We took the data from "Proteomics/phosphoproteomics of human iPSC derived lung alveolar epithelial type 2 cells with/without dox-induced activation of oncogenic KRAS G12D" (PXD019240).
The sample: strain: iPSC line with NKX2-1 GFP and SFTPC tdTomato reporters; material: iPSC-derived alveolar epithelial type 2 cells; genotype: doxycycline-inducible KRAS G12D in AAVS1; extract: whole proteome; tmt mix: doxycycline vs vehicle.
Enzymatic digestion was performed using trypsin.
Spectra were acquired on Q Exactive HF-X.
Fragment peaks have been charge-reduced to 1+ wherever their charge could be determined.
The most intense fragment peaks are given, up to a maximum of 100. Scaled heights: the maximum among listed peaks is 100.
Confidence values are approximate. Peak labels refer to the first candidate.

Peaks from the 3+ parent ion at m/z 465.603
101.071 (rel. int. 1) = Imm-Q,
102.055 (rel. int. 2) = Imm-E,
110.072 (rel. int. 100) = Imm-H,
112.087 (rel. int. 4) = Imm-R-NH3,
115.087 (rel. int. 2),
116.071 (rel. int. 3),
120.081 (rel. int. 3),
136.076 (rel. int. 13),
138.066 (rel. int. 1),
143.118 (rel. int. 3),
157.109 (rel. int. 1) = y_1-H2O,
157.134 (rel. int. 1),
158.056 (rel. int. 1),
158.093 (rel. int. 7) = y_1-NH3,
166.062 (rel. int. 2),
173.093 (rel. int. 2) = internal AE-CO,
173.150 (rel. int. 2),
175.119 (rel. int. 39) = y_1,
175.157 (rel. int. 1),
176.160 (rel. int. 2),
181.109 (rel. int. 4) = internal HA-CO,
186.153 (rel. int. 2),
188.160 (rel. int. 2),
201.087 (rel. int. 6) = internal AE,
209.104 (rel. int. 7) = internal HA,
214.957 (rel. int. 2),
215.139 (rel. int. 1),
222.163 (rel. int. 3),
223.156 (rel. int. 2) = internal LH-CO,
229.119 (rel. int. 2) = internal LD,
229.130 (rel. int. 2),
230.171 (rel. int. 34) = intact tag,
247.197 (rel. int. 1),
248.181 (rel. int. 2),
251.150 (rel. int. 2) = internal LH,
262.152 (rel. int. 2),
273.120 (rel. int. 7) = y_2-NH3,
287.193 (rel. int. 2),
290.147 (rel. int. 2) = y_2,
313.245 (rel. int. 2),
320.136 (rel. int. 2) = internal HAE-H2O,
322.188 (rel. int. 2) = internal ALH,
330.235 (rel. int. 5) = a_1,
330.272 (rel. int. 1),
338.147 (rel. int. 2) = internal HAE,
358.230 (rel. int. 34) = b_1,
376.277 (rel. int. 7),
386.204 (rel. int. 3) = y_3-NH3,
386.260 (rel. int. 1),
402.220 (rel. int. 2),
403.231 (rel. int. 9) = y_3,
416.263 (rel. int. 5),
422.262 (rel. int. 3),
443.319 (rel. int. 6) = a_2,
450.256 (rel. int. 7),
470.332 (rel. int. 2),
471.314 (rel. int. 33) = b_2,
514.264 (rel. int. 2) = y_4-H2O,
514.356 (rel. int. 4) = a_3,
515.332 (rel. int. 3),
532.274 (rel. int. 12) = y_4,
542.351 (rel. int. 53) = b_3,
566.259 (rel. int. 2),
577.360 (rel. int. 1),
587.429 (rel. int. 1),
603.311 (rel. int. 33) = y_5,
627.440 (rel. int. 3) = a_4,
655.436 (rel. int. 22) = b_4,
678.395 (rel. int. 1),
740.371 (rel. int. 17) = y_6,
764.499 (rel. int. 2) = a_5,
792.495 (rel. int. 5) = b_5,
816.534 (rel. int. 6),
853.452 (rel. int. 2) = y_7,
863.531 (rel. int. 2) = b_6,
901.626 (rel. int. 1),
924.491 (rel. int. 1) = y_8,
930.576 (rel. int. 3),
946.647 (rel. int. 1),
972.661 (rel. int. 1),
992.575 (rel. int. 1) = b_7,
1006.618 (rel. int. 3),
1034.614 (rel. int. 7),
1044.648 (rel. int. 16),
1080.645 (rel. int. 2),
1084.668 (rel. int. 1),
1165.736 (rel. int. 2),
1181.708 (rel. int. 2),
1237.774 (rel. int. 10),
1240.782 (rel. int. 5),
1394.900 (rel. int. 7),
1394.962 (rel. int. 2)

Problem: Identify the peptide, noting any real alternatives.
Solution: [+229.1629]-QIALHAELDR (firm)

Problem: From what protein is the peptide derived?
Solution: DCC-interacting protein 13-alpha (APPL1, Q9UKG1), residues 624 to 633.

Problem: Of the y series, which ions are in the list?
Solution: y1, y2, y3, y4, y5, y6, y7 and y8.